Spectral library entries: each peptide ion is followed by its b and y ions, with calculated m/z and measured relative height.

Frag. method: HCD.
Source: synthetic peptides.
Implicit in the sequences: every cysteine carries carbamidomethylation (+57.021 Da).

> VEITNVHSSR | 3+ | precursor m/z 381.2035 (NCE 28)
	175.119, 7 <y1>
	229.118, 42 <b2>
	243.625, 14 <y4++>
	262.151, 8 <y2>
	293.159, 11 <y5++>
	349.183, 45 <y3>
	350.180, 34 <y6++>
	400.704, 96 <y7++>
	443.250, 1 <b4>
	457.246, 62 <y8++>
	486.242, 100 <y4>
	521.767, 20 <y9++>
	557.293, 3 <b5>
	585.310, 35 <y5>
	699.353, 57 <y6>
	800.401, 65 <y7>
	913.485, 1 <y8>

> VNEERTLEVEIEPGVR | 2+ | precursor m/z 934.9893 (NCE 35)
	175.119, 24 <y1>
	214.119, 7 <b2>
	274.187, 2 <y2>
	331.209, 1 <y3>
	343.161, 5 <b3>
	428.262, 100 <y4>
	472.204, 2 <b4>
	486.243, 2 <b8++>
	535.777, 1 <b9++>
	557.304, 6 <y5>
	600.299, 4 <b10++>
	628.305, 7 <b5>
	656.841, 1 <b11++>
	670.388, 14 <y6>
	699.391, 14 <y12++>
	729.353, 1 <b6>
	763.912, 27 <y13++>
	798.399, 1 <b14++>
	799.431, 8 <y7>
	828.434, 2 <y14++>
	842.437, 2 <b7>
	885.455, 1 <y15++>
	898.499, 15 <y8>
	971.479, 11 <b8>
	1027.542, 10 <y9>
	1070.548, 4 <b9>
	1140.626, 8 <y10>
	1199.590, 16 <b10>
	1241.674, 12 <y11>
	1312.674, 4 <b11>
	1441.717, 27 <b12>
	1595.791, 2 <b14>
	1694.859, 2 <b15>

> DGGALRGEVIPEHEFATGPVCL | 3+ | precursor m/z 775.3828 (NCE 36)
	132.102, 16 <y1>
	292.133, 100 <y2>
	484.762, 2 <b10++>
	488.254, 3 <y4>
	533.288, 2 <b11++>
	646.323, 2 <y6>
	666.339, 20 <b13++>
	717.360, 9 <y7>
	730.860, 60 <b14++>
	756.363, 9 <b8>
	804.394, 37 <b15++>
	839.913, 29 <b16++>
	855.432, 17 <b9>
	890.437, 6 <b17++>
	918.947, 32 <b18++>
	967.474, 8 <b19++>
	968.516, 55 <b10>
	1017.008, 8 <b20++>
	1194.611, 13 <b12>

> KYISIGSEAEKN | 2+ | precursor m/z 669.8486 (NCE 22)
	133.061, 26 <y1>
	261.156, 61 <y2>
	292.166, 47 <b2>
	390.198, 16 <y3>
	405.250, 74 <b3>
	439.735, 2 <b8++>
	461.235, 23 <y4>
	475.253, 4 <b9++>
	492.282, 21 <b4>
	539.774, 4 <b10++>
	590.278, 9 <y5>
	603.822, 87 <b11++>
	605.366, 77 <b5>
	605.801, 15 <y11++>
	662.387, 11 <b6>
	677.310, 13 <y6>
	734.332, 85 <y7>
	749.419, 7 <b7>
	847.416, 22 <y8>
	878.462, 18 <b8>
	934.448, 65 <y9>
	949.499, 21 <b9>
	1047.532, 61 <y10>
	1078.542, 100 <b10>
	1206.636, 18 <b11>
	1210.595, 65 <y11>